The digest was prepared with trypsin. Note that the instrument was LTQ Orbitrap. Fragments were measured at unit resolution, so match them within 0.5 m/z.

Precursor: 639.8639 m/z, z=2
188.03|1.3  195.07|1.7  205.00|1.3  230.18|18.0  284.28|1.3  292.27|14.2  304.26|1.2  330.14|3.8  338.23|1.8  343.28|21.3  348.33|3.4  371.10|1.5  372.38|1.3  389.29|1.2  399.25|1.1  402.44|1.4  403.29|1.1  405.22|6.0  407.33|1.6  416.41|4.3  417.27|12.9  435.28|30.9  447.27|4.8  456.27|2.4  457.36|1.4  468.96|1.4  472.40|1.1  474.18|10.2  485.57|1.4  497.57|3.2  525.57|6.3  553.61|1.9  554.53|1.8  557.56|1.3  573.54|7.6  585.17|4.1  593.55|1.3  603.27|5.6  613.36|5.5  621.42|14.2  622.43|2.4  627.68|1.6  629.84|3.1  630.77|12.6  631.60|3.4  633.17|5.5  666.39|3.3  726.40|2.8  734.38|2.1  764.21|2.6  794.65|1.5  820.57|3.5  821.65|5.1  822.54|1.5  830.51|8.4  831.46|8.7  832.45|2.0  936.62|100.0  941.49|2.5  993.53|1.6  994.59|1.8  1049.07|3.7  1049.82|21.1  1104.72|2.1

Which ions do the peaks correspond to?
y2 (338.23), y4 (613.36), y5 (726.40), y7 (936.62), y8 (1049.82), b2 (230.18), b3 (343.28), b6 (666.39), b8 (941.49), b9 (1104.72), prec-H2O^2 (630.77)

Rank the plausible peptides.
  TQIPIIQFYR | very high, 99%

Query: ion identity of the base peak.
The peak at m/z 936.62 belongs to y7, i.e. the last 7 residues (PIIQFYR), charge 1+.